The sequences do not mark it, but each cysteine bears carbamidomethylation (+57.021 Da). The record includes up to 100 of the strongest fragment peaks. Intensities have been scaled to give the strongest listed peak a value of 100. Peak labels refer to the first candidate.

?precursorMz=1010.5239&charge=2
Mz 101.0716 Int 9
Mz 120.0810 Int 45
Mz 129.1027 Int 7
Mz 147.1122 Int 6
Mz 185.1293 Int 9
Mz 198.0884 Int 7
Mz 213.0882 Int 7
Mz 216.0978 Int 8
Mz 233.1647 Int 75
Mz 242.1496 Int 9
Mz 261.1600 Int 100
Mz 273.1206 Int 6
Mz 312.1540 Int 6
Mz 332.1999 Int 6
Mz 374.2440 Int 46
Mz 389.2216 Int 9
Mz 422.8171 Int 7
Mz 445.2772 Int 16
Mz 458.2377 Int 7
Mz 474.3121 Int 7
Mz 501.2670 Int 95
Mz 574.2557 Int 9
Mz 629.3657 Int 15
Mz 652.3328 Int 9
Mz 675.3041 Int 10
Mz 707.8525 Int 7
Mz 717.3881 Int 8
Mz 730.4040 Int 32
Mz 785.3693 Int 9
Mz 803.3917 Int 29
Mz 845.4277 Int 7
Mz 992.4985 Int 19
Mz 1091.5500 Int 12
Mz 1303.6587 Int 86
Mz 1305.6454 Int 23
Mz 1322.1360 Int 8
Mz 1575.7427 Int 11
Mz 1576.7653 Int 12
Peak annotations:
- y1 +K, 147.1122
- y4 +PQE, 501.2670
- y5 +K, 629.3657
- y6 +T, 730.4040
- y7 +D, 845.4277
- y8 +F, 992.4985
- y11 +PDV, 1303.6587
- y11²⁺, 652.3328
- y14 +GSQ, 1575.7427
- b2 +FI, 261.1600
- b3 +L, 374.2440
- b4 +A, 445.2772
- b7 +GSQ, 717.3881
- y1-H2O, 129.1027
- y12-NH3²⁺, 707.8525
- a2, 233.1647
- int LA, 185.1293
- int SQ-H2O, 198.0884
- int PD, 213.0882
- int SQ, 216.0978
- int LAG, 242.1496
- int GSQ, 273.1206
- int PDV, 312.1540
- Q immonium, 101.0716
- F immonium, 120.0810
Leading candidate: FILAGSQPDVFDTKPQEK
ID confidence: 0.99
Mods: none
Molecular formula: C92H142N22O29
Monoisotopic mass: 2019.0313 Da
Residues whose order the peaks leave open: F1-I2, G5-Q7, P8-V10, P15-E17

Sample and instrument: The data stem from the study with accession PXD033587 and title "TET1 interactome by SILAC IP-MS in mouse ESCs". Taxonomy: Mus musculus. Conditions of this sample: material: embryonic stem cells; silac mix: Tet1 FLAG IP (light) vs empty vector IP (heavy). Proteolysis: trypsin. MS instrument: LTQ Orbitrap Velos | fragmentation: HCD.